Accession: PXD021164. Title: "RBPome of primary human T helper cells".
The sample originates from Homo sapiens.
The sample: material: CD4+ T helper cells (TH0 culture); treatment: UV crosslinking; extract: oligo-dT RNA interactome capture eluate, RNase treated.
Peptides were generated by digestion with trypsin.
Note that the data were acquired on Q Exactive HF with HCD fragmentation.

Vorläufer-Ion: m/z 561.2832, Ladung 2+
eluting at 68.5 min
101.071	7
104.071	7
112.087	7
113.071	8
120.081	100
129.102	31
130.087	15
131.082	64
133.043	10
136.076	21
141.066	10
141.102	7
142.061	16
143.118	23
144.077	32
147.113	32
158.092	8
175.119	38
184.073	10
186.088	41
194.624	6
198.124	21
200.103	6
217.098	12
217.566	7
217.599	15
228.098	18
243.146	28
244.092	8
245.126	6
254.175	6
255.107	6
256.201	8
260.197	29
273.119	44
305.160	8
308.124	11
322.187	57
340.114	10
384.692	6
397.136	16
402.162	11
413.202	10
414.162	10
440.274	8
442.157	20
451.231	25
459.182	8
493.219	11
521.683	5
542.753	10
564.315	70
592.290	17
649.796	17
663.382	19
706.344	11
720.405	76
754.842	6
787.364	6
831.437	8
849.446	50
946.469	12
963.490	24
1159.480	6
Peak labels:
  112.09 imm R-NH3
  120.08 imm F
  131.08 a1
  158.09 y1-NH3
  175.12 y1
  244.09 int NE
  245.13 a2
  255.11 b2-H2O
  273.12 b2
  305.16 y2-NH3
  322.19 y2
  402.16 b3
  442.16 b4-NH3
  451.23 y3
  459.18 b4
  564.32 y4
  663.38 y5
  720.41 y6
  831.44 y7-H2O
  849.45 y7
  946.47 y8-NH3
  963.49 y8
Best hit: (cam)-TNEGVIEFR - 85%
Modified residues: carbamidomethylation on the N-terminus; Precursor error: +0.5 ppm; Backbone bonds with an ion: 8 of 8; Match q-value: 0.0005; Protein match: Serine/arginine-rich splicing factor 6 (SRSF6, Q13247); Precursor neutral mass: 1120.552 Da; Order not fixed by the main ion series: none